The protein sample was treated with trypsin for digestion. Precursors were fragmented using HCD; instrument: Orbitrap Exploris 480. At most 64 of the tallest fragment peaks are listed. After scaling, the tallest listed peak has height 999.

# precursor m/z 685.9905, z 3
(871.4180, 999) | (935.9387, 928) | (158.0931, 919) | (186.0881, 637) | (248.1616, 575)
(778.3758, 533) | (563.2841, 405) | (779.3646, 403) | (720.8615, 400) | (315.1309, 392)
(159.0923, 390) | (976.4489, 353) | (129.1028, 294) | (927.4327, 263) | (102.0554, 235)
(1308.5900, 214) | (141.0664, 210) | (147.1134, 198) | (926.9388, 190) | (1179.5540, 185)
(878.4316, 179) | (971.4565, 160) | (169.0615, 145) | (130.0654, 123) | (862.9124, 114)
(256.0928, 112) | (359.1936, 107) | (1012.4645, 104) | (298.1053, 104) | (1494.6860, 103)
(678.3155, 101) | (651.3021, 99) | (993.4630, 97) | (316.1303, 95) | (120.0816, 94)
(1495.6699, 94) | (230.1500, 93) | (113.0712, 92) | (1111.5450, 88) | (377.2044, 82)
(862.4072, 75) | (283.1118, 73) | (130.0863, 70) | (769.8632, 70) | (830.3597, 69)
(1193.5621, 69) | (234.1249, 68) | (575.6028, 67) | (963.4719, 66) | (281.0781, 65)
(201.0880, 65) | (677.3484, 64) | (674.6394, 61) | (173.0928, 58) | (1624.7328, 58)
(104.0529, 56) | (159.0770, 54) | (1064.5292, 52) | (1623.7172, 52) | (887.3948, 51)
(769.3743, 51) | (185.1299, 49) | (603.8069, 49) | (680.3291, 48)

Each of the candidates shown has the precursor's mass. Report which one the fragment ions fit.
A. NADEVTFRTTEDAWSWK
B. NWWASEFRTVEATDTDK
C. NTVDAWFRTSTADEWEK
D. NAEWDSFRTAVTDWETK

D fits best. How many b and y ions does each candidate match? 6 for A, 2 for B, 3 for C and 16 for D.

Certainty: secure
Peak labels: y1 147.1134; y2 248.1616; y3 377.2044; y4 563.2841; y5 678.3155; y6 779.3646; y7 878.4316; y10++ 603.8069; y11++ 677.3484; y12++ 720.8615; y13++ 778.3758; y14++ 871.4180; y15++ 935.9387; y16++ 971.4565; b2 186.0881; b3 315.1309; y1-H2O 129.1028; y1-NH3 130.0863; y2-H2O 230.1500; y3-H2O 359.1936; y13-H2O++ 769.3743; y13-NH3++ 769.8632; y14-H2O++ 862.4072; y15-H2O++ 926.9388; y15-NH3++ 927.4327; b2-NH3 169.0615; b3-NH3 298.1053; a2 158.0931; internal-TA 173.0928; internal-AE 201.0880; internal-EW 316.1303; immonium E 102.0554; immonium F 120.0816; immonium W 159.0923; y14-H2O++ 13C 862.9124